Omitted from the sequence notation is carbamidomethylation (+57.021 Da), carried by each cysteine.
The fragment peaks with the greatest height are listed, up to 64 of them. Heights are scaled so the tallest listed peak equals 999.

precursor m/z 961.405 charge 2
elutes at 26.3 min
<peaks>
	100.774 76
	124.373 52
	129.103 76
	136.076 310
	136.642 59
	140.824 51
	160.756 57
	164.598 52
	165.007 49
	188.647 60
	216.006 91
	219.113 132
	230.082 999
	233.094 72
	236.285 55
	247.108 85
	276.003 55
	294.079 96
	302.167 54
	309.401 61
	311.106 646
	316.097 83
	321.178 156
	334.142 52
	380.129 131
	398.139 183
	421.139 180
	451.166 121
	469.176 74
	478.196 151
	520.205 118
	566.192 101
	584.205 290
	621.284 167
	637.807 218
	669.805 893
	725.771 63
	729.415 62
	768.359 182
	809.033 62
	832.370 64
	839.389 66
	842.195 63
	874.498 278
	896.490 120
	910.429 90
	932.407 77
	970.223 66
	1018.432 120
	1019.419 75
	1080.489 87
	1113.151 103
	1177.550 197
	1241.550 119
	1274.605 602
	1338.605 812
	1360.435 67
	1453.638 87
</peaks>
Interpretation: YM[Oxidation]SADPPSM[Oxidation]AAFNADSSK (99%)
PTMs: oxidation on M2 and oxidation on M9
Monoisotopic mass: 1920.7870 Da
Bonds covered: 10 of 17
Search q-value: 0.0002
From protein: Uncharacterized protein Rv2576c (Rv2576c, P9WL83)
Residues: 68-85
Species: Mycobacterium tuberculosis
Order not shown by the fragments: Y1-M2, P7-M9, N13-D15, S16-K18
Ion assignments: y_1-18 (129.103), immonium Y (136.076), internal AF (219.113), b_2-64 (247.108), b_2 (311.106), y_3 (321.178), b_3-64 (334.142), b_3-18 (380.129), b_3 (398.139), internal M[Oxidation]SAD (421.139), b_4-18 (451.166), b_4 (469.176), b_5-64 (520.205), b_5-18 (566.192), b_5 (584.205), y_6 (621.284), y_13-64^2 (637.807), y_13^2 (669.805), y_7 (768.359), y_8 (839.389), y_9 (910.429), b_10-64 (1019.419), y_12-64 (1177.550), y_12 (1241.550), y_13-64 (1274.605), y_13 (1338.605), y_14 (1453.638)

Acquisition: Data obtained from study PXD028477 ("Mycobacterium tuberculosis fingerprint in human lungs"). The study covers Homo sapiens and Mycobacterium tuberculosis H37Rv. Experimental condition: material: exhaled breath condensate; extract: total protein, trypsin digest. Digestion enzyme: trypsin. Which instrument? Q Exactive HF-X.